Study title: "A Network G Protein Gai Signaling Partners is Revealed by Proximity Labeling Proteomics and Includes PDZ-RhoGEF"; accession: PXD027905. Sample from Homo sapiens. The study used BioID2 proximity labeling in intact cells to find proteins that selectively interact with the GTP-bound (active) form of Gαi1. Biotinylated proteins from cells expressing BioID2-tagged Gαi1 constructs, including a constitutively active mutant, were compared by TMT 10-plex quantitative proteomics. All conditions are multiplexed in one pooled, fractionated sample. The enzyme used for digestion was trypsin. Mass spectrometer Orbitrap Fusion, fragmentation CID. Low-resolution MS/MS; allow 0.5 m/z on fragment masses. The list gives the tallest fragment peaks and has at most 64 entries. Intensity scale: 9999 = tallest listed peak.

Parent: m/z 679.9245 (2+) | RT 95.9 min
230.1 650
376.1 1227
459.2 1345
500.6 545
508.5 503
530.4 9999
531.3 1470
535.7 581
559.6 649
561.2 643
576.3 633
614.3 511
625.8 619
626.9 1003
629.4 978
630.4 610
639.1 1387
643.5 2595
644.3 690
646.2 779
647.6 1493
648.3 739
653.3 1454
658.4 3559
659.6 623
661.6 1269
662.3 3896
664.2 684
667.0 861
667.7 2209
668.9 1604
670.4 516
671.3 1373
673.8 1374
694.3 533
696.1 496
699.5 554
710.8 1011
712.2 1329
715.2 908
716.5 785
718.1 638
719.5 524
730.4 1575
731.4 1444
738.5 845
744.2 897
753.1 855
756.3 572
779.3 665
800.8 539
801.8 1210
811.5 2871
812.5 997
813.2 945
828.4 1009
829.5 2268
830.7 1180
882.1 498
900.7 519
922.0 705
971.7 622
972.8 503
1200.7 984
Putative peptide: [+229.1629]-SAAALSVPGK[+229.1629] (confidence 99%)
Calculated monoisotopic mass: 1357.8335 Da | Share of listed intensity explained: 31% | Backbone bonds with an ion: 4 of 9 | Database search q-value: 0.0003 | Protein: HEAT repeat-containing protein 6 (HEATR6, Q6AI08) | Protein positions: 1020-1029 | Protein's organism: Homo sapiens | Measured neutral mass: 1357.834 Da | Residues the ladder does not order: S1-A2, A4-L5, V7-K10
Assigned peaks: 459.2 [b3]; 530.4 [y3 or b4]; 629.4 [y4]; 643.5 [b5]; 644.3 [b5 13C]; 716.5 [y5]; 730.4 [b6]; 811.5 [b7-H2O or y6-H2O]; 829.5 [y6 or b7]; 900.7 [y7]; 971.7 [y8]